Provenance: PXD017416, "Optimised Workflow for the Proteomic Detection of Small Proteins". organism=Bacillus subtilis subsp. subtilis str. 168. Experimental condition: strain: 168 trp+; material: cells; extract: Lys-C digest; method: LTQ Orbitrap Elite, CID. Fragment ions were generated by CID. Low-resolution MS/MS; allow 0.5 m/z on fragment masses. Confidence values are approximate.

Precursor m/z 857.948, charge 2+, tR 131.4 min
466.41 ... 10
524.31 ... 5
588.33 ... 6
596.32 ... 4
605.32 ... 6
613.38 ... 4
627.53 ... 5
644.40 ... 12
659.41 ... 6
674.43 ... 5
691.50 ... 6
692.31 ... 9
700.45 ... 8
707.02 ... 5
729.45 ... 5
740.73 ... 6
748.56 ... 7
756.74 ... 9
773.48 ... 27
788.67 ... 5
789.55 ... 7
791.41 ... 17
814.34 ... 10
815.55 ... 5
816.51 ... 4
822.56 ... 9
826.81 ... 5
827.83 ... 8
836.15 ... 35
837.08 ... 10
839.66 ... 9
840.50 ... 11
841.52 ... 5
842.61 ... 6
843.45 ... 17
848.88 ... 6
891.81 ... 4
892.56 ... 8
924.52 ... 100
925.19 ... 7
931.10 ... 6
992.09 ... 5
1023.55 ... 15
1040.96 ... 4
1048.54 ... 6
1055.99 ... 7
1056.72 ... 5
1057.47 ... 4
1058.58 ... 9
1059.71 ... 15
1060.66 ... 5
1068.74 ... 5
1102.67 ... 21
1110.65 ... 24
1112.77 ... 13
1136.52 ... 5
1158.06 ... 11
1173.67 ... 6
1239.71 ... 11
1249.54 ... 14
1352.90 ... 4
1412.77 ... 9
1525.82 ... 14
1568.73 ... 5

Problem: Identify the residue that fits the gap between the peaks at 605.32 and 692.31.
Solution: Measured gap 86.99 versus residue mass 87.03: a match to serine (S).

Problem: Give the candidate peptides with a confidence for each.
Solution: AYQIESVPC(cam)FLLFK (almost certain, 99%)

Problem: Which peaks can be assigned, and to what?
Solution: 924.52 -> y7 | 773.48 -> b7-18 | 1110.65 -> y9 | 791.41 -> b7 | 1023.55 -> y8 | 1239.71 -> y10 | 692.31 -> b6 | 822.56 -> y13^2 | 605.32 -> b5 | 1048.54 -> b9 | 588.33 -> b5-17 | 674.43 -> b6-18 | 1568.73 -> b13

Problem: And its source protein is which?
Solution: Thioredoxin-like protein YusE (yusE, O32171), residues 62 to 75.

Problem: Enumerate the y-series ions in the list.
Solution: y7, y8, y9, y10 and y13.

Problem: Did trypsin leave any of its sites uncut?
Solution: It has none.